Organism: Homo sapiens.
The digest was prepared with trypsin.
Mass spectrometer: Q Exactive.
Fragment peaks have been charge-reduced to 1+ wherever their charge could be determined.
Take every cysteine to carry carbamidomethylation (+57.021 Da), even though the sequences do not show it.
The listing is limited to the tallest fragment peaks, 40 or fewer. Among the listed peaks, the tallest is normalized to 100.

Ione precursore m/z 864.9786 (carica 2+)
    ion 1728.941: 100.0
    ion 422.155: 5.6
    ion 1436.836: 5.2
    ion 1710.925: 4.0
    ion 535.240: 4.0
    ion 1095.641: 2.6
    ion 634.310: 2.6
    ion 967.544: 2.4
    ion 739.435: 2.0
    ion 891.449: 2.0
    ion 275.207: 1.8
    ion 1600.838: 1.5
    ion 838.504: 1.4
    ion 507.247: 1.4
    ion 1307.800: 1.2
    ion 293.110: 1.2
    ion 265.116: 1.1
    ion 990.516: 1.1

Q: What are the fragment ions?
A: y2 +KK 275.207, y6 739.435, y7 +V 838.504, y8 +E 967.544, y9 +K 1095.641, y11 +IV 1307.800, y12 +E 1436.836, b2 +YE 293.110, b3 +E 422.155, b4 +I 535.240, b5 +V 634.310, b7 +KE 891.449, b8 +V 990.516, a2 265.116, a4 507.247, precursor 1728.941

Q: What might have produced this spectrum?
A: YEEIVKEVSTYIKK [firm]

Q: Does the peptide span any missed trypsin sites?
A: The count is 2, after K6 and K13.